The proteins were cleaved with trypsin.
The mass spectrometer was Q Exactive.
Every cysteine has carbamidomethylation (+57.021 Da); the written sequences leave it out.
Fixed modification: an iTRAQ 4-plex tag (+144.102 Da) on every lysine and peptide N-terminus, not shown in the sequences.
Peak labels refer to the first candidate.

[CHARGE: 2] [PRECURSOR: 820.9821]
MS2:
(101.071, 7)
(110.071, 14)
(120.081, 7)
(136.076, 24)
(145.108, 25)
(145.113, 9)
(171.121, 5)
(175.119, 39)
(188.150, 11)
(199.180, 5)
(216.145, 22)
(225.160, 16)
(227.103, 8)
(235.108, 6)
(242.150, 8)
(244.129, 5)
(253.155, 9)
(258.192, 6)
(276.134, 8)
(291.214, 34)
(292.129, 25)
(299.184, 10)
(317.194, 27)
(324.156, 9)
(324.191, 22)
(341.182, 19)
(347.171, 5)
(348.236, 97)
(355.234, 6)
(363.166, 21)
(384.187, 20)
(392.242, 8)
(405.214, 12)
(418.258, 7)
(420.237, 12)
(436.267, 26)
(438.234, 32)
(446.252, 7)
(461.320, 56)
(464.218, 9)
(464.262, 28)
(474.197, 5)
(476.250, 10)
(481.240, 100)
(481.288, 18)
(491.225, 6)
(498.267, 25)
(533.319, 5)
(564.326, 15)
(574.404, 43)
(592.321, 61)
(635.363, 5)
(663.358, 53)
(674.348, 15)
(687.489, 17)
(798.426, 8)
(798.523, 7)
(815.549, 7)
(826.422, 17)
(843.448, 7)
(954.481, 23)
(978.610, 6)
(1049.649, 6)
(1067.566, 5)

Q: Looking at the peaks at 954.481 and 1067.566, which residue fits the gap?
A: A gap of 113.085 fits leucine or isoleucine (L/I), residue mass 113.084.

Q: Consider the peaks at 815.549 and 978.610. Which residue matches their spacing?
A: Subtraction gives 163.061, which matches the residue mass of tyrosine (Y) (163.063).

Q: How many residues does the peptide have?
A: 12 residues in total.

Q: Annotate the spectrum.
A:
291.214: y1
348.236: y2
461.320: y3
574.404: y4
687.489: y5
815.549: y6
978.610: y7
1049.649: y8
216.145: b1
317.194: b2
464.262: b3
592.321: b4
663.358: b5
826.422: b6
954.481: b7
1067.566: b8
798.523: y6-NH3
299.184: b2-H2O
446.252: b3-H2O
188.150: a1
436.267: a3
564.326: a4
635.363: a5
798.426: a6
235.108: int. AY
242.150: int. QI
276.134: int. FQ
292.129: int. YQ
347.171: int. FQA
355.234: int. QIL
363.166: int. QAY
405.214: int. YQI
476.250: int. AYQI
491.225: int. QAYQ
101.071: Imm-Q
120.081: Imm-F
136.076: Imm-Y
145.108: tag ion

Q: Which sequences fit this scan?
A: ATFQAYQILIGK (very strong)

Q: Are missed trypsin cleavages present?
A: None.